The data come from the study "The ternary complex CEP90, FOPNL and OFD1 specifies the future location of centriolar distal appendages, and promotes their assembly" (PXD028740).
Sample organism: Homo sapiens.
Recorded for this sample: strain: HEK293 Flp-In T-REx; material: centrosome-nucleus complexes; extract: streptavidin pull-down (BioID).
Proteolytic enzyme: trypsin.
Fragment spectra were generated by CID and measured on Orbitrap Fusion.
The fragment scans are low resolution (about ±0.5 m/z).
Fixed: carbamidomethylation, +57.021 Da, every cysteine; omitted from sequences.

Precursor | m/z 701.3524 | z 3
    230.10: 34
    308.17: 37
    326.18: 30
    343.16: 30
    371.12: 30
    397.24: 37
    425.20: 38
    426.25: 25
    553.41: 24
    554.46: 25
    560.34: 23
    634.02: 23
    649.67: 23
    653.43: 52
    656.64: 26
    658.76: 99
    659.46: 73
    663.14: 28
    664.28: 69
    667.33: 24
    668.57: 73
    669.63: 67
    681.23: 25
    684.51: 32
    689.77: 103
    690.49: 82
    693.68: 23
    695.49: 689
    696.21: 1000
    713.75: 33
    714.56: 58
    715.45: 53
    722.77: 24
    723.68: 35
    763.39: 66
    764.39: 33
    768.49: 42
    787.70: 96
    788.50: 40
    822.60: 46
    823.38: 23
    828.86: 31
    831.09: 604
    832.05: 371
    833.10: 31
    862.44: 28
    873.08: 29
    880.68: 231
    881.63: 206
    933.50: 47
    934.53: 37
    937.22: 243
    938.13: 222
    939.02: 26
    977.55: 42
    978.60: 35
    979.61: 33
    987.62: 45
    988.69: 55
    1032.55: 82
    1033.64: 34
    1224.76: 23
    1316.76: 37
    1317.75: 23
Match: QTLVSEQPNKDVVEQMEK
Chance of being right: 0.99
Also possible: none
PTMs: none; Formula: C88H148N24O33S; Monoisotopic mass: 2101.0361 Da; Mass error: -0.4 ppm; Explained intensity: 42%; Bonds covered: 11 of 17; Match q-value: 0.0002; Measured neutral mass: 2101.035 Da; Termini: one end was not made by the enzyme; Residues the ladder does not order: E6-Q7, P8-N9, E14-K18
Peak assignments: 230.10 -> b2 | 326.18 -> b3-NH3 | 343.16 -> b3 | 553.41 -> y9++ | 658.76 -> y11++ or y17+++ | 664.28 -> y5 | 695.49 -> precursor-H2O+++ | 763.39 -> y6 | 764.39 -> y6 isotope | 768.49 -> b7-H2O | 787.70 -> y13++ | 831.09 -> y14++ | 862.44 -> y7 | 880.68 -> y15++ | 937.22 -> y16++ | 977.55 -> y8 | 987.62 -> y17++ | 1316.76 -> y11 | 1317.75 -> y11 isotope